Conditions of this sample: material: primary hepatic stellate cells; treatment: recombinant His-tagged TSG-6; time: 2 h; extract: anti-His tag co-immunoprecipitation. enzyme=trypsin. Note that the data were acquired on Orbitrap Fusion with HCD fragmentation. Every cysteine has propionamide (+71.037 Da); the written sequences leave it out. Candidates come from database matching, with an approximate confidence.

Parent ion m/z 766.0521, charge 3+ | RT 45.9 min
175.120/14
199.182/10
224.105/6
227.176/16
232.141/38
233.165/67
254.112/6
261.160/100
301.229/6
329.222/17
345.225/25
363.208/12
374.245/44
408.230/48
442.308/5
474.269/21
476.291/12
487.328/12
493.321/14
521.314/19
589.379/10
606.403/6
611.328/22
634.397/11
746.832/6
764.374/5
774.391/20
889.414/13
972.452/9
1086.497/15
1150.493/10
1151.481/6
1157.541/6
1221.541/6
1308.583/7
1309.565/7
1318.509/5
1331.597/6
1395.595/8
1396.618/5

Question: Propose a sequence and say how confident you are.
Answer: FLFLLLGPSSANM[+15.9949]DYHEIGR
Estimated confidence: 0.90
Other contenders: none close

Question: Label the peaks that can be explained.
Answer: 175.120 (y1) | 199.182 (internal LL-CO) | 227.176 (internal LL) | 232.141 (y2) | 233.165 (a2) | 261.160 (b2) | 345.225 (y3) | 374.245 (internal LFL) | 408.230 (b3) | 474.269 (y4) | 487.328 (internal LFLL) | 493.321 (a4) | 521.314 (b4) | 606.403 (a5) | 611.328 (y5) | 634.397 (b5) | 746.832 (y13^2) | 774.391 (y6) | 889.414 (y7) | 972.452 (y8-CH4SO) | 1086.497 (y9-CH4SO) | 1150.493 (y9) | 1157.541 (y10-CH4SO) | 1221.541 (y10) | 1331.597 (y12-CH4SO) | 1395.595 (y12)

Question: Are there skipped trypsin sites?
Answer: There are none.

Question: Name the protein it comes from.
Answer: Anion exchange protein 2 (SLC4A2, P04920), residues 555 to 574.